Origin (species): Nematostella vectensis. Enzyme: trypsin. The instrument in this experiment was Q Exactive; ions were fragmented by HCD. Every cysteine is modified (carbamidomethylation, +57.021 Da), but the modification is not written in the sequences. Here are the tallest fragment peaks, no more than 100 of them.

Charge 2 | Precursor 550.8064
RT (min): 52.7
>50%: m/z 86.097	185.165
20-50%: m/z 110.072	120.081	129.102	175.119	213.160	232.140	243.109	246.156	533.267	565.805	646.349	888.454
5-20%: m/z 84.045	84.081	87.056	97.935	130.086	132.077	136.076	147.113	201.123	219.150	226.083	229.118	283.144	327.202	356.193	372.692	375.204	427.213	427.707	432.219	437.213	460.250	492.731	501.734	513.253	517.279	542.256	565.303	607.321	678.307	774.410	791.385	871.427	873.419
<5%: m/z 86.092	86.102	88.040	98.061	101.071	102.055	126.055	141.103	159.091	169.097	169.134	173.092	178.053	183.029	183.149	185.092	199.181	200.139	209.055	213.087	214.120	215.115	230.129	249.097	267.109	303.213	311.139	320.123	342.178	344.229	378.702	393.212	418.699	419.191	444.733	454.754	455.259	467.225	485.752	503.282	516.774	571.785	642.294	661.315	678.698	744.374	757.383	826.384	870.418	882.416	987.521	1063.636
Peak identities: imm E-H2O at 84.05, imm L/I at 86.10, imm N at 87.06, imm Q at 101.07, imm E at 102.06, y1+ at 175.12, a2+ at 185.17, b2+ at 213.16, internal VN at 214.12, internal NQ-CO at 215.12, internal NQ at 243.11, y2+ at 246.16, b3+ at 327.20, internal VNQ at 342.18, internal NQL at 356.19, y7-H2O++ at 378.70, y4+ at 432.22, y8++ at 444.73, b4+ at 455.26, y9-NH3++ at 485.75, y5+ at 533.27, y6+ at 646.35, y7-NH3+ at 757.38, y7+ at 774.41, y8-NH3+ at 871.43, y8+ at 888.45, y9+ at 987.52
Putative IDs:
* LVNQLTGEAR	0.99
Monoisotopic mass: 1099.5986 Da; Error: -0.3 ppm; Protein: MICOS complex subunit MIC60 (NEMVEDRAFT_v1g50774, A7SYX7); Species: Nematostella vectensis